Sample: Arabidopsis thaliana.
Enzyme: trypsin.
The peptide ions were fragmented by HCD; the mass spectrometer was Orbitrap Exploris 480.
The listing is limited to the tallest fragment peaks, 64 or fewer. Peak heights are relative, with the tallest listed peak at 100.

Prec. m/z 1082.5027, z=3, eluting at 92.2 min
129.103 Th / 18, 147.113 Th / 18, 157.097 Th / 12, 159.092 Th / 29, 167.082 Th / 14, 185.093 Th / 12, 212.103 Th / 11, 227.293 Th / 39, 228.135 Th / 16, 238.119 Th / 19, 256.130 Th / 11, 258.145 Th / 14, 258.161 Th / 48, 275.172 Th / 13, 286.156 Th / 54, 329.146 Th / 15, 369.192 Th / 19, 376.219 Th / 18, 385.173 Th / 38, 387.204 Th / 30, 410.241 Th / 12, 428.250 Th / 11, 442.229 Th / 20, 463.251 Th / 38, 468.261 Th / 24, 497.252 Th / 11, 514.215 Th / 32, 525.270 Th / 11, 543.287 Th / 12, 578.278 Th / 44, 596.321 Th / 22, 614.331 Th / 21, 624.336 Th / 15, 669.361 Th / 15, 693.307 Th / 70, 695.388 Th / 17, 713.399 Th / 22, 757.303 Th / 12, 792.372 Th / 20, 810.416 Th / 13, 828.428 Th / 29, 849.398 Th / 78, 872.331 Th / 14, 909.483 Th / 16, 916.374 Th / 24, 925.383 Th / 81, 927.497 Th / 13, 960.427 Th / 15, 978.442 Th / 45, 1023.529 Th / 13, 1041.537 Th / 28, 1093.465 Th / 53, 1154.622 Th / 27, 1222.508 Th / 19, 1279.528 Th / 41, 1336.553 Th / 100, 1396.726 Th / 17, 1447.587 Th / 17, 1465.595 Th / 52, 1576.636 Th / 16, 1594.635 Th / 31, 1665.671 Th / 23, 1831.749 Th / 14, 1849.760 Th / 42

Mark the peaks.
129.103: y1-H2O, 147.113: y1, 157.097: internal VG, 159.092: imm(W), 167.082: internal PS-H2O, 185.093: internal PS, 212.103: internal NP, 228.135: internal NI, 238.119: internal PSA-H2O, 256.130: internal PSA, 258.145: y2-NH3, 258.161: a2, 275.172: y2, 286.156: b2, 329.146: internal DVN, 369.192: b3-H2O, 376.219: y3, 385.173: internal PSAE, 387.204: b3, 442.229: internal DVNI, 463.251: y4, 468.261: b4-H2O, 514.215: internal PSAEE, 578.278: y5, 596.321: b6-H2O, 614.331: b6, 693.307: y6, 695.388: b7-H2O, 713.399: b7, 792.372: y7, 810.416: b8-H2O, 828.428: b8, 849.398: y8, 909.483: b9-H2O, 916.374: y18-H2O++, 925.383: y18++, 927.497: b9, 960.427: y9-H2O, 978.442: y9, 1023.529: b10-H2O, 1041.537: b10, 1093.465: y10, 1154.622: b11, 1222.508: y11, 1279.528: y12, 1336.553: y13, 1396.726: b14, 1447.587: y14-H2O, 1465.595: y14, 1576.636: y15-H2O, 1594.635: y15, 1665.671: y16, 1831.749: y18-H2O, 1849.760: y18

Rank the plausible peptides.
WVTVGAVDVNIGANPSAEEGGEDEGVDDSTQK (0.90)

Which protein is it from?
Translationally-controlled tumor protein 1 (TCTP1, P31265), residues 35 to 66.

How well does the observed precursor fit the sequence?
The calculated value is m/z 1082.4954, and the resulting error is +6.7 ppm.

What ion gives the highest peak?
The ion observed at m/z 1336.553 is y13. It represents the last 13 residues (GGEDEGVDDSTQK), charge 1+.